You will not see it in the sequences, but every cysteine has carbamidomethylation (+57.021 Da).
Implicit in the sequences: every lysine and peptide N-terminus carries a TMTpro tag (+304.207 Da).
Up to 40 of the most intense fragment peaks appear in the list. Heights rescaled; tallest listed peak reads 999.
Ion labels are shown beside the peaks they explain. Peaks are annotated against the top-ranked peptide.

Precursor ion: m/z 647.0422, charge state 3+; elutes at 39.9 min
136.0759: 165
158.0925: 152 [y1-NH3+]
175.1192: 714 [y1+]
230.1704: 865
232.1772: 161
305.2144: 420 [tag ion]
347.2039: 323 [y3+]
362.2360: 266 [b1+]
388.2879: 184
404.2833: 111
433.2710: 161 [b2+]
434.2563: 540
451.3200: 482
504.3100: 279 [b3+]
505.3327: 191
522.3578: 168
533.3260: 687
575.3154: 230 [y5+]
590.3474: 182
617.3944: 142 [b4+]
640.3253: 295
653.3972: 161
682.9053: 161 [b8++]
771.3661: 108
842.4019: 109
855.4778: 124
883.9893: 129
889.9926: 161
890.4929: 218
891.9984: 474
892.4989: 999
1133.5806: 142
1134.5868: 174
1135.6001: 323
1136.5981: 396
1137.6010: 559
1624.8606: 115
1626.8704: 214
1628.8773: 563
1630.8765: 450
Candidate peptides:
  GAALGEKEVEATR, 0.99
Molecular formula: C71[13C]14H145N19[15N]4O27
Monoisotopic mass: 1938.1031 Da
Precursor error: +0.8 ppm
Matched intensity: 23%
Cleavages seen: 7 of 12
Stretches of unproven order: G5-E8, V9-E10, A11-T12

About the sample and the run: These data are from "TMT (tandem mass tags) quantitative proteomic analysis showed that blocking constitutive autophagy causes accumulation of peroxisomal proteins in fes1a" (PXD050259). The sample was sourced from Arabidopsis thaliana. Protease used: trypsin. Instrument used: Q Exactive HF. Fragmentation used: HCD.